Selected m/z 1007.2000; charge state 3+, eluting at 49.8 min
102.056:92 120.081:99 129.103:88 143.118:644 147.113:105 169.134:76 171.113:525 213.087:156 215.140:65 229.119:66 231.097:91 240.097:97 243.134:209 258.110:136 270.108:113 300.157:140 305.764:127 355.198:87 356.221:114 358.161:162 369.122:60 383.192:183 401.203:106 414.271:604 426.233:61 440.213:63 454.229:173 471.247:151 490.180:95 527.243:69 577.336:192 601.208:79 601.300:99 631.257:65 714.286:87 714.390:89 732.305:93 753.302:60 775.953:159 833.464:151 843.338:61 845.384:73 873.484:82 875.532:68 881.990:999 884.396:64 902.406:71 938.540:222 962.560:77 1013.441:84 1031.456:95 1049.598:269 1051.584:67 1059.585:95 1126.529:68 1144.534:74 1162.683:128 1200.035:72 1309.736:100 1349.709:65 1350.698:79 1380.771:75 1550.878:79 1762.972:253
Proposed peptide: GIETGSEDLEILPN(+0.98)GLAFISSGLKYPGIK - very high
PTMs: deamidation on N14 | Elemental formula: C137H219N31O45 | Precursor mass error: -0.6 ppm | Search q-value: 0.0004 | Species: Homo sapiens | Measured neutral mass: 3018.578 Da
What each peak is: 147.113 (y1); 414.271 (y4); 577.336 (y5); 875.532 (y8); 962.560 (y9); 1049.598 (y10); 1162.683 (y11); 1309.736 (y12); 1380.771 (y13); 1550.878 (y15); 775.953 (y15^2); 833.464 (y16^2); 1762.972 (y17); 881.990 (y17^2); 938.540 (y18^2); 1059.585 (y20^2); 171.113 (b2); 300.157 (b3); 401.203 (b4); 902.406 (b9); 1031.456 (b10); 1144.534 (b11); 129.103 (y1-18); 873.484 (y17-17^2); 383.192 (b4-18); 440.213 (b5-18); 527.243 (b6-18); 884.396 (b9-18); 1013.441 (b10-18); 1126.529 (b11-18); 143.118 (a2); 213.087 (internal PN(+0.98)); 215.140 (internal IE-28); 229.119 (internal DL); 231.097 (internal ET); 243.134 (internal IE); 270.108 (internal PN(+0.98)G); 358.161 (internal EDL); 454.229 (internal PN(+0.98)GLA); 471.247 (internal DLEI); 601.300 (internal PN(+0.98)GLAF); 102.056 (imm E); 120.081 (imm F)

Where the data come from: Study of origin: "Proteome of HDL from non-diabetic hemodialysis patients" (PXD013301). Source organism: Homo sapiens. Recorded for this sample: material: HDL from plasma; clinical group: hemodialysis, non-diabetic. The proteins had been digested by trypsin. The mass spectrometer used for acquisition was Q Exactive.